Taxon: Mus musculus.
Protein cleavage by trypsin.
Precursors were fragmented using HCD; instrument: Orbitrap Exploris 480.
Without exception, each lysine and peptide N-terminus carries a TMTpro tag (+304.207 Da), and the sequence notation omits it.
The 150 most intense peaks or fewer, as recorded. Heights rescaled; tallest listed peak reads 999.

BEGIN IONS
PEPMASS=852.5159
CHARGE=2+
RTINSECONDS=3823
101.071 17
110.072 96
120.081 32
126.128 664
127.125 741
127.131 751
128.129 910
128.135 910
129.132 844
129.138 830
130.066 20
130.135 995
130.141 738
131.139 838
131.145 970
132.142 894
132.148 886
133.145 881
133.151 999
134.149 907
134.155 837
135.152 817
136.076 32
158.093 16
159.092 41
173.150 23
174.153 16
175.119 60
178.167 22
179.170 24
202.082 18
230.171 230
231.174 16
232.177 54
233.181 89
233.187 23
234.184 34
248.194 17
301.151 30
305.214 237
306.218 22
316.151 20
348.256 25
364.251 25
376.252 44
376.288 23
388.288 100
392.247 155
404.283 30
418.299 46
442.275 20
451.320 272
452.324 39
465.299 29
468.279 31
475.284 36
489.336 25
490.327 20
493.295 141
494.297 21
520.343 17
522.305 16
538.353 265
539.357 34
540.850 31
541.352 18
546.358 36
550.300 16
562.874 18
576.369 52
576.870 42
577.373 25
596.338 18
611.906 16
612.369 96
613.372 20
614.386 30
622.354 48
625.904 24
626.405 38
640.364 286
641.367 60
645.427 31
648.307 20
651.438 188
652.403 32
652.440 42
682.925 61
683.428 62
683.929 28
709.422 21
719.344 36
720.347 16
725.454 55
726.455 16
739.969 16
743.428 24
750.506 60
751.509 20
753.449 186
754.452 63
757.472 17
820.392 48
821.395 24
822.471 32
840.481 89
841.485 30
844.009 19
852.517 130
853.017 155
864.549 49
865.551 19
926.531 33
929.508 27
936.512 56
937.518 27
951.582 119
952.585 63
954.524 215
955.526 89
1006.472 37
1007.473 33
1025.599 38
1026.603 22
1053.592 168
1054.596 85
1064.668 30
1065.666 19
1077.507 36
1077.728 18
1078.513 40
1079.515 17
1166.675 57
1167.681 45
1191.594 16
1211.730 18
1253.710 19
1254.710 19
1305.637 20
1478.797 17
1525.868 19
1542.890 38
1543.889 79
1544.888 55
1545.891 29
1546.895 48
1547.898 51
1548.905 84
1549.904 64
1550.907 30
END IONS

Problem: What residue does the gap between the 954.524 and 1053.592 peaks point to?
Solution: A residue mass of 99.068, that of valine (V), matches the observed gap of 99.068.

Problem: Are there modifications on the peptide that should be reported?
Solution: Nope.

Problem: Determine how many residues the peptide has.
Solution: Peptide length = 10 residues.

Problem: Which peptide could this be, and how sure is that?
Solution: STFISNVLSK - almost certain

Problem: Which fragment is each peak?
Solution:
451.320,y_1
538.353,y_2
651.438,y_3
750.506,y_4
864.549,y_5
951.582,y_6
1064.668,y_7
1211.730,y_8
392.247,b_1
493.295,b_2
640.364,b_3
753.449,b_4
840.481,b_5
954.524,b_6
1053.592,b_7
1166.675,b_8
1253.710,b_9
520.343,y_2-H2O
475.284,b_2-H2O
622.354,b_3-H2O
822.471,b_5-H2O
936.512,b_6-H2O
364.251,a_1
465.299,a_2
612.369,a_3
725.454,a_4
926.531,a_6
1025.599,a_7
844.009,parent-NH3²⁺
852.517,parent²⁺
202.082,int. SN
301.151,int. SNV
120.081,imm F
305.214,whole tag
126.128,reporter
127.125,reporter
127.131,reporter
128.129,reporter
128.135,reporter
129.132,reporter
129.138,reporter
130.135,reporter
130.141,reporter
131.139,reporter
131.145,reporter
132.142,reporter
132.148,reporter
133.145,reporter
133.151,reporter
134.149,reporter
134.155,reporter
135.152,reporter
306.218,whole tag M+1
452.324,y_1 M+1
494.297,b_2 M+1
539.357,y_2 M+1
613.372,a_3 M+1
641.367,b_3 M+1
652.440,y_3 M+1
726.455,a_4 M+1
751.509,y_4 M+1
754.452,b_4 M+1
841.485,b_5 M+1
853.017,parent²⁺ M+1
865.551,y_5 M+1
937.518,b_6-H2O M+1
952.585,y_6 M+1
955.526,b_6 M+1
1026.603,a_7 M+1
1054.596,b_7 M+1
1065.666,y_7 M+1
1167.681,b_8 M+1
1254.710,b_9 M+1
Another precursor seems to contribute: ALGVKPPQNLWEYK [z=3] - b_2 489.336, b_3 546.358, y_2 614.386, b_4 645.427, y_3 743.428, y_4 929.508, b_5 1077.728, y_9 1478.797